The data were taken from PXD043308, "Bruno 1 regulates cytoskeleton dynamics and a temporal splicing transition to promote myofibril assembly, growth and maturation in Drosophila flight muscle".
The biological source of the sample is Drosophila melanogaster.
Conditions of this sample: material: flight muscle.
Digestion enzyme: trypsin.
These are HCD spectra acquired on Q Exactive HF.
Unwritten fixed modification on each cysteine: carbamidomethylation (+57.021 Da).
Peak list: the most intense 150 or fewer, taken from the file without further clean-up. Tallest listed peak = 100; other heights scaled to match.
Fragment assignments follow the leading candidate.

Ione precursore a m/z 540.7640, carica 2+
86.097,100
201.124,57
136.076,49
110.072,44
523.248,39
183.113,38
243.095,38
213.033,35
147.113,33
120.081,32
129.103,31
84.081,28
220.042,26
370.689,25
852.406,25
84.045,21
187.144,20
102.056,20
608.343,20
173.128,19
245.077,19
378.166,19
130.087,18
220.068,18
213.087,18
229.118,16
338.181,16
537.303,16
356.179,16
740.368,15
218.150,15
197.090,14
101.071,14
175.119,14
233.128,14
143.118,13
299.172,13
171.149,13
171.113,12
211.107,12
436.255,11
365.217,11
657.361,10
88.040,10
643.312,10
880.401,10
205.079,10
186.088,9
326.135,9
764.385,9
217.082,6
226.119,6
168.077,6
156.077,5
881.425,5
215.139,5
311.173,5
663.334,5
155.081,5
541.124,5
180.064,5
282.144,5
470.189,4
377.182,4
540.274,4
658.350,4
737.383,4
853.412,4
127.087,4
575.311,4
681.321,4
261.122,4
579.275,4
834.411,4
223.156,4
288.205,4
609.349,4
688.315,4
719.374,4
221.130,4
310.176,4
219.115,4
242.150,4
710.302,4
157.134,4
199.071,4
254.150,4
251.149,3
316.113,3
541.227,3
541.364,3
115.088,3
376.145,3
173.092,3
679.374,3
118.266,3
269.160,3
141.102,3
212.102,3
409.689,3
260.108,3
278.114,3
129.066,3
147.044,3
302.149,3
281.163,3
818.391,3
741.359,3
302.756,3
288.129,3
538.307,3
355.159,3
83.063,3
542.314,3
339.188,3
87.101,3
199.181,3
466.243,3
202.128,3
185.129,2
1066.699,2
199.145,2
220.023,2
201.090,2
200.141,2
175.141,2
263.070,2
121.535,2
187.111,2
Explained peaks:
84.045  E-H2O immonium
84.081  K-NH3 immonium
88.040  D immonium
102.056  a1
120.081  F immonium
129.103  y1-H2O
130.087  y1-NH3
147.113  y1
200.141  y2-H2O
201.124  a2
202.128  a2+i
211.107  b2-H2O
218.150  y2
229.118  b2
269.160  y5(2+)
316.113  int DEA
326.135  b3-H2O
365.217  y3
436.255  y4
537.303  y5
538.307  y5+i
608.343  y6
609.349  y6+i
719.374  y7-H2O
737.383  y7
834.411  y8-H2O
852.406  y8
853.412  y8+i
Proposed peptide: EVDEATAFAK, 99%
PTMs: none; Chemical formula: C47H73N11O18; Calculated mass: 1079.5135 Da; Explained intensity: 30%; Taxon: Drosophila melanogaster